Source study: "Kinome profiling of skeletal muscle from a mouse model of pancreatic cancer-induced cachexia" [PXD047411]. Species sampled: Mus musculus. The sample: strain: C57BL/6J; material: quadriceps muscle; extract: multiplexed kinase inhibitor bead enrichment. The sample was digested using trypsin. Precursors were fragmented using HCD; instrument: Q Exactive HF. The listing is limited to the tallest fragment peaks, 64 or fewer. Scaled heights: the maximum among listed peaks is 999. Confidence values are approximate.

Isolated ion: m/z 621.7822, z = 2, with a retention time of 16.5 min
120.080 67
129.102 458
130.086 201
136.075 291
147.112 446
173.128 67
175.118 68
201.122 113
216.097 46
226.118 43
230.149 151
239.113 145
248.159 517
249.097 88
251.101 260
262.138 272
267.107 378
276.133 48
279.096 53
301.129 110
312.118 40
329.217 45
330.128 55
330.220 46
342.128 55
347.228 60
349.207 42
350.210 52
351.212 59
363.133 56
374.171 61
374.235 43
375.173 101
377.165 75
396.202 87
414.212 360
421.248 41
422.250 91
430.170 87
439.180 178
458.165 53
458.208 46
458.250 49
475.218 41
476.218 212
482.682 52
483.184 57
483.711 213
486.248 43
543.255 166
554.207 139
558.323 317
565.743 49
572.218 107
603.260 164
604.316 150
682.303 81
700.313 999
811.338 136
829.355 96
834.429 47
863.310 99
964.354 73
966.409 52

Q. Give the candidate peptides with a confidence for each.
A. {"LYHEPPEDDK": "99%"}

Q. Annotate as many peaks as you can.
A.
ion	m/z
y(1)-H2O	129.10
y(1)-NH3	130.09
imm. Y	136.08
y(1)	147.11
internal HE-CO	239.11
internal HE-H2O	249.10
y(2)	262.14
internal HE	267.11
internal YH	301.13
internal PED	342.13
y(3)	377.17
b(3)-H2O	396.20
b(3)	414.21
internal YHE	430.17
internal PPED	439.18
y(8)++	483.71
b(4)	543.26
internal PPEDD	554.21
y(5)	603.26
y(6)-H2O	682.30
y(6)	700.31
y(7)-H2O	811.34
y(7)	829.36
y(8)	966.41

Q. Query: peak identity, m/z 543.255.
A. Ion: b(4). m/z: 543.255. Corresponds to the first 4 residues (LYHE), charge 1+.

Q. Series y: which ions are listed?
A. y1, y2, y3, y5, y6, y7 and y8.